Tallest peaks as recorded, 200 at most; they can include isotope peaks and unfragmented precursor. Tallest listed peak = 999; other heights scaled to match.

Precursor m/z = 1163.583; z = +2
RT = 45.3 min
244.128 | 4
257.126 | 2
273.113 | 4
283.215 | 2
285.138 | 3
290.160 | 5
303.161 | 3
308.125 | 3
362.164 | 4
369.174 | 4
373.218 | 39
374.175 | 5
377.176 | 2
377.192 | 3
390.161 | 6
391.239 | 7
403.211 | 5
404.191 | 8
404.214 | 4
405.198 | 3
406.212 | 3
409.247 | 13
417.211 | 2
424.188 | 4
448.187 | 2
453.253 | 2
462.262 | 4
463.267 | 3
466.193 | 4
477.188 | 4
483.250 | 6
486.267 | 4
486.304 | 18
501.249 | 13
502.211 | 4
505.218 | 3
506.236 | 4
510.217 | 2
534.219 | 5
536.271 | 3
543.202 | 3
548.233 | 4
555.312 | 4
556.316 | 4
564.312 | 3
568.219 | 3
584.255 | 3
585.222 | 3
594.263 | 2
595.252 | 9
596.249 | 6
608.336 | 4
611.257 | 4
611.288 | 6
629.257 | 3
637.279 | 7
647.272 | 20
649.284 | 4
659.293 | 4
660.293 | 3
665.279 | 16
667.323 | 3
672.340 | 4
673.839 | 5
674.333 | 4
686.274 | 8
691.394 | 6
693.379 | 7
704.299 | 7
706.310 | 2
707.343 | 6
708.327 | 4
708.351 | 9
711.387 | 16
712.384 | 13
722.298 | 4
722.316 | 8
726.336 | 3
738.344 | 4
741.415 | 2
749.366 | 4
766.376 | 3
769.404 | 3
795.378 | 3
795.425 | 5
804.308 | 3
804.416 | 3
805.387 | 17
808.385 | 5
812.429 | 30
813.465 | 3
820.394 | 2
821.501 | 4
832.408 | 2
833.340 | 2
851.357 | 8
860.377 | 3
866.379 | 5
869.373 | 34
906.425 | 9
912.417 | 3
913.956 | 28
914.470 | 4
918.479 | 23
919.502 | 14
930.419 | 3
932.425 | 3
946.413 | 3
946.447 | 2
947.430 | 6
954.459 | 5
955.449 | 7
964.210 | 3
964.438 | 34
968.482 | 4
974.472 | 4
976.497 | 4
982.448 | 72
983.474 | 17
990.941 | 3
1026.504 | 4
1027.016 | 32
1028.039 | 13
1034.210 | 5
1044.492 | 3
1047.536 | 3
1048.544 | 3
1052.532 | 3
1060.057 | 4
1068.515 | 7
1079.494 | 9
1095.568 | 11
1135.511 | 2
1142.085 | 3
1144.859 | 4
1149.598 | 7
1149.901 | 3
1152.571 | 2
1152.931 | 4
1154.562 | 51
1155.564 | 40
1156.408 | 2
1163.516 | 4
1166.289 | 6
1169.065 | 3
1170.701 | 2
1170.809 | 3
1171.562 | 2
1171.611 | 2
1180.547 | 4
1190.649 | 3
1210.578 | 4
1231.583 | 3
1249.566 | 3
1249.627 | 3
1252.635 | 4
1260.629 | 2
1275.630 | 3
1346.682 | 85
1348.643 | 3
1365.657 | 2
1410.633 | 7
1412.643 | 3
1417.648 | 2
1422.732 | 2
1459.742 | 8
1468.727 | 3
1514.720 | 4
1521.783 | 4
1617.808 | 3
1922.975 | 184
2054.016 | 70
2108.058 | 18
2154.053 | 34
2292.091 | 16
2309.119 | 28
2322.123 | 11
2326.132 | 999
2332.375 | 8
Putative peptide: FAGGAPPITPWPVETPLSMSDR (0.90)
Modified residues: none | Formula: C106H160N26O31S | Calculated monoisotopic mass: 2325.1464 Da | Explained intensity: 13% | Cleavages seen: 9 of 21 | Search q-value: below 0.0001 | From protein: Membrane-bound lytic murein transglycosylase B (CCNA_03431, A0A0H3CBK3) | Position in protein: 352-373 | Taxon: Caulobacter vibrioides | Precursor neutral mass: 2325.151 Da
Assigned peaks:
377.18 → y3
595.25 → y5
805.39 → y7
1922.98 → y17
2108.06 → y20
404.19 → b5
501.25 → b6
711.39 → b8
812.43 → b9
1095.57 → b11
1521.78 → b15
749.37 → y13-NH3 2+
693.38 → b8-H2O
405.20 → b5 isotope
712.38 → b8 isotope
Likely interfering peptide: SSTPEYGFLPTTEPMGFLPTR (2+, m/z 1164.56): y3 373.22, y4 486.30, b6 665.28, b7 722.30, b8 869.37, y9 1047.54, y11 1249.63, y12 1346.68

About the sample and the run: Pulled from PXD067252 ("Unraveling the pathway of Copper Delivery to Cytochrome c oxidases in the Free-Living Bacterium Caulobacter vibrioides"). Sample origin: Caulobacter vibrioides NA1000. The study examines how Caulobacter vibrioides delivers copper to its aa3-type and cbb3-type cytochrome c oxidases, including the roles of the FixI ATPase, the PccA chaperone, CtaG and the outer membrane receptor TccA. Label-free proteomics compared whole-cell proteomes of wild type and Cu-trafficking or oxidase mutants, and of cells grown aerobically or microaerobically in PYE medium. Recorded for this sample: strain: NA1000; material: whole cells. Proteins were digested with trypsin. Instrument = timsTOF Pro.